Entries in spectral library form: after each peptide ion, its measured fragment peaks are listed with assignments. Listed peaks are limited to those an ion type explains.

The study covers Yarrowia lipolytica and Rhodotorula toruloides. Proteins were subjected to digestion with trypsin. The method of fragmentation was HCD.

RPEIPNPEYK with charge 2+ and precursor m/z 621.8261
> m/z 129.102 relInt 174 id y_1-H2O
> m/z 130.086 relInt 86 id y_1-NH3
> m/z 136.075 relInt 213 id imm. Y
> m/z 147.112 relInt 288 id y_1
> m/z 310.175 relInt 663 id y_2
> m/z 383.202 relInt 103 id b_3
> m/z 496.289 relInt 210 id b_4
> m/z 536.265 relInt 258 id y_4
> m/z 612.816 relInt 334 id precursor-H2O²⁺
> m/z 613.310 relInt 164 id precursor-NH3²⁺
> m/z 707.382 relInt 712 id b_6
> m/z 786.424 relInt 94 id b_7-H2O
> m/z 933.478 relInt 1000 id b_8
> m/z 1096.542 relInt 306 id b_9
Assignment confidence: almost certain, 99%

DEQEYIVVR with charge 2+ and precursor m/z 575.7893
> m/z 136.074 relInt 355 id imm. Y
> m/z 175.118 relInt 364 id y_1
> m/z 217.080 relInt 494 id a_2
> m/z 245.075 relInt 417 id b_2
> m/z 274.186 relInt 300 id y_2
> m/z 355.122 relInt 115 id b_3-H2O
> m/z 373.132 relInt 187 id b_3
> m/z 373.254 relInt 532 id y_3
> m/z 444.748 relInt 432 id y_7-H2O²⁺
> m/z 453.755 relInt 116 id y_7²⁺
> m/z 486.339 relInt 489 id y_4
> m/z 566.784 relInt 157 id precursor-H2O²⁺
> m/z 649.402 relInt 1000 id y_5
> m/z 778.444 relInt 876 id y_6
> m/z 889.474 relInt 269 id y_7-NH3
> m/z 906.500 relInt 669 id y_7
Assignment confidence: almost certain, 99%

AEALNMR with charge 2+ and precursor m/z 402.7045
> m/z 112.086 relInt 12 id imm. R-NH3
> m/z 157.132 relInt 41 id AL-CO internal
> m/z 158.091 relInt 29 id y_1-NH3
> m/z 173.091 relInt 557 id a_2
> m/z 175.118 relInt 129 id y_1
> m/z 185.127 relInt 23 id AL internal
> m/z 201.086 relInt 333 id b_2
> m/z 246.090 relInt 15 id NM internal
> m/z 272.124 relInt 57 id b_3
> m/z 289.131 relInt 32 id y_2-NH3
> m/z 299.171 relInt 26 id ALN internal
> m/z 306.158 relInt 55 id y_2
> m/z 420.201 relInt 196 id y_3
> m/z 516.255 relInt 19 id y_4-NH3
> m/z 533.285 relInt 234 id y_4
> m/z 604.323 relInt 1000 id y_5
> m/z 715.352 relInt 42 id y_6-H2O
> m/z 733.364 relInt 88 id y_6
Assignment confidence: almost certain, 99%